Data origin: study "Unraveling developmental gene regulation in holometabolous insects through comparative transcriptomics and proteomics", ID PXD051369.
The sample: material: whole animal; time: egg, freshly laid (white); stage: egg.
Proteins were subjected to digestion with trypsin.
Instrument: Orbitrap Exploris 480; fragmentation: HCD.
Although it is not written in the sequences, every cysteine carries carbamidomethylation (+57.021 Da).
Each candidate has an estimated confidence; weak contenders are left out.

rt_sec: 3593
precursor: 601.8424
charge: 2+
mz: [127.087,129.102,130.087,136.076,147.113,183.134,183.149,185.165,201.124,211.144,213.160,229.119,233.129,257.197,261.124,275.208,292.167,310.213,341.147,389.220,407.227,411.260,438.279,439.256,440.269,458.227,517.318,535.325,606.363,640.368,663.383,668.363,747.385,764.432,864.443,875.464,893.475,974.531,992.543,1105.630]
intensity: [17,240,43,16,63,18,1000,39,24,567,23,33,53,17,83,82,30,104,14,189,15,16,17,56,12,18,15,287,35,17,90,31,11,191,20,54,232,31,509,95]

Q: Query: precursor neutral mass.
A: Applying (m/z − 1.00728) × 2 yields 1201.670 Da.

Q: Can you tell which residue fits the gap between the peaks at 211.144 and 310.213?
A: For a gap of 99.069, the match is valine (V), with residue mass 99.068.

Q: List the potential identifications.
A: PIVETGAPYKK [99%]

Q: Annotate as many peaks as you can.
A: 129.102 is y1-H2O | 130.087 is y1-NH3 | 136.076 is imm(Y) | 147.113 is y1 | 183.149 is a2 | 185.165 is internal-IV-CO | 201.124 is internal-VE-CO | 211.144 is b2 | 213.160 is internal-IV | 229.119 is internal-VE | 233.129 is internal-PY-CO | 257.197 is y2-H2O | 261.124 is internal-PY | 275.208 is y2 | 292.167 is internal-YK | 310.213 is b3 | 389.220 is internal-PYK | 411.260 is a4 | 439.256 is b4 | 517.318 is y4-H2O | 535.325 is y4 | 606.363 is y5 | 640.368 is a7 | 663.383 is y6 | 668.363 is b7 | 764.432 is y7 | 875.464 is y8-H2O | 893.475 is y8 | 974.531 is y9-H2O | 992.543 is y9 | 1105.630 is y10

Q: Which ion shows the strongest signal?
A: m/z: 183.149 | Ion: a2 | Description: the first 2 residues (PI), charge 1+, minus CO

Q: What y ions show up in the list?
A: y1, y2, y4, y5, y6, y7, y8, y9 and y10.

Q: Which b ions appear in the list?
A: b2, b3, b4 and b7.